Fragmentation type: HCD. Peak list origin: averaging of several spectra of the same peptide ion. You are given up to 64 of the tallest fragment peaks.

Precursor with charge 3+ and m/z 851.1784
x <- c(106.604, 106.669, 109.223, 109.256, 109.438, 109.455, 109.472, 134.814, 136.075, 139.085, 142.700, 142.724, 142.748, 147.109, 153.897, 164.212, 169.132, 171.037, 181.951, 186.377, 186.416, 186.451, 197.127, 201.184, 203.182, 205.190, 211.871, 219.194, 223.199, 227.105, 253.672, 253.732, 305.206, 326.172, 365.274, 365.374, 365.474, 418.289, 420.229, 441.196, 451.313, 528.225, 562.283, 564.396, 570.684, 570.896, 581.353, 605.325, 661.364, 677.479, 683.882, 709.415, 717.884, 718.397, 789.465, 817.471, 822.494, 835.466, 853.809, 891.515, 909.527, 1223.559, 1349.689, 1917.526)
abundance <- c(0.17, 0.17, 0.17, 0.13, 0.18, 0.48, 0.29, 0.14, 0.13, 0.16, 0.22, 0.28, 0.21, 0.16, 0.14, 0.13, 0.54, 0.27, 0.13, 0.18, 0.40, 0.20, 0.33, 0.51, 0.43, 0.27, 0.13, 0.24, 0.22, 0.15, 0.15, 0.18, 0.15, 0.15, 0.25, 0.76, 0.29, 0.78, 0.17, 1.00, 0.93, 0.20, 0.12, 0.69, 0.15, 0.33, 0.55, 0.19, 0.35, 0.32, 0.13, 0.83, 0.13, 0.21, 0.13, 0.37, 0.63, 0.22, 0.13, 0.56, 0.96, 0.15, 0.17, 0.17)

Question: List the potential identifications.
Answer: {"[+304.2054]-LYQLSPVEDLELGLLLK[+304.2054]": 0.99}

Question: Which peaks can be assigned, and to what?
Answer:
m/z 441.196: internal PVED
m/z 909.527: b5
m/z 451.313: y1
m/z 709.415: b3
m/z 418.289: b1
m/z 564.396: y2
m/z 822.494: b4
m/z 891.515: b5-H2O
m/z 581.353: b2
m/z 677.479: y3
m/z 305.206: tag ion
m/z 326.172: internal PVE
m/z 136.075: imm. Y

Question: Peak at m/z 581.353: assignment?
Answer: The peak at m/z 581.353 is the ion b2, which here means the first 2 residues (LY), charge 1+.

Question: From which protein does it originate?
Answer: Methylesterase 2 (MES2, O80476), residues 163 to 179.